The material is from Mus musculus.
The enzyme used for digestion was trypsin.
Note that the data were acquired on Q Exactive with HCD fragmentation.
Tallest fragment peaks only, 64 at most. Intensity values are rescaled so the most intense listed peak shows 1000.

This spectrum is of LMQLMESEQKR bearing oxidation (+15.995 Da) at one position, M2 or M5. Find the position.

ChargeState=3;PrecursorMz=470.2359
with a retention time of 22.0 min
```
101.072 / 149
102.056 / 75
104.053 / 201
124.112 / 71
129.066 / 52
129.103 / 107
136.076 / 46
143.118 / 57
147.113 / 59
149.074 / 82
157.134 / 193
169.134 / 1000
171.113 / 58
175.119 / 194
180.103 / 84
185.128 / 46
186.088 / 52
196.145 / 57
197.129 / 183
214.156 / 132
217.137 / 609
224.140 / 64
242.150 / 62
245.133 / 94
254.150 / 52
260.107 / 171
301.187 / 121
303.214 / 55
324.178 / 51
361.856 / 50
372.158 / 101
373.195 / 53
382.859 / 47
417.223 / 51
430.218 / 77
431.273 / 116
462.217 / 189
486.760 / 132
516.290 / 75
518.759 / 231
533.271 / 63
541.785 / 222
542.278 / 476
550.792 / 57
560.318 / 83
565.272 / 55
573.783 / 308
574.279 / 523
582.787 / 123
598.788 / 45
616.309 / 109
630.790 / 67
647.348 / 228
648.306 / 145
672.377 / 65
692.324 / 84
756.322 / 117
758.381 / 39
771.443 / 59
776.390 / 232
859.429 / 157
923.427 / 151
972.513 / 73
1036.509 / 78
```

There is a fit between y(7)++ at 462.217, y(8)++ at 518.759 and y(7) at 923.427 and M5, and none between y(7)++ at 462.217, y(8)++ at 518.759 and y(7) at 923.427 and M2. site: M5 | peptide: LMQLM(+15.99)ESEQKR.

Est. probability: 99%
What each peak is: Imm-Q 101.072, Imm-E 102.056, Imm-M 104.053, y(1) 175.119, QL-CO internal 214.156, a(2) 217.137, QL internal 242.150, b(2) 245.133, MQ internal 260.107, y(2) 303.214, y(5)++ 324.178, b(3) 373.195, y(7)-CH4SO++ 430.218, y(3) 431.273, y(7)++ 462.217, y(8)-CH4SO++ 486.760, y(8)++ 518.759, y(9)-CH4SO++ 550.792, y(4) 560.318, y(9)-H2O++ 573.783, y(9)-NH3++ 574.279, y(9)++ 582.787, y(10)-CH4SO++ 616.309, y(5) 647.348, y(10)++ 648.306, y(6)-H2O 758.381, y(6) 776.390, y(7)-CH4SO 859.429, y(7) 923.427, y(8)-CH4SO 972.513, y(8) 1036.509